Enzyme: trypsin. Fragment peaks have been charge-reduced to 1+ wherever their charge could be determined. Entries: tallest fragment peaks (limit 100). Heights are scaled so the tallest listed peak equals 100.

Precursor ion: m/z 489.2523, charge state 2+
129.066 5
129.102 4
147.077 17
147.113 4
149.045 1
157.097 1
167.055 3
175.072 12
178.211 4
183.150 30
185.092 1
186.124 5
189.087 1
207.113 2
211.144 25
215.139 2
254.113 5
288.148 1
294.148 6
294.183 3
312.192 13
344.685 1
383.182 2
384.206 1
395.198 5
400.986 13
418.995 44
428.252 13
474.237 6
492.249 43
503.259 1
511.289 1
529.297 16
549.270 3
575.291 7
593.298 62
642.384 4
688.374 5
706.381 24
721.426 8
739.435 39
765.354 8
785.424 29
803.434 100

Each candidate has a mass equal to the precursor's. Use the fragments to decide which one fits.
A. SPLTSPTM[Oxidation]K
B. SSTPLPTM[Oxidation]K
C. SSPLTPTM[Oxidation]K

Which one? C, SSPLTPTM[Oxidation]K.

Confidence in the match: high, 99%
Annotated peaks: 147.11 (y1); 294.15 (y2); 395.20 (y3); 492.25 (y4); 593.30 (y5); 706.38 (y6); 803.43 (y7); 175.07 (b2); 129.10 (y1-H2O); 428.25 (y4-CH4SO); 474.24 (y4-H2O); 529.30 (y5-CH4SO); 575.29 (y5-H2O); 288.15 (y5-H2O++); 642.38 (y6-CH4SO); 688.37 (y6-H2O); 344.69 (y6-H2O++); 739.44 (y7-CH4SO); 785.42 (y7-H2O); 254.11 (b3-H2O); 147.08 (a2); 157.10 (internal SP-CO); 183.15 (internal PL-CO); 185.09 (internal SP); 211.14 (internal PL); 215.14 (internal LT); 294.18 (internal PLT-H2O); 312.19 (internal PLT)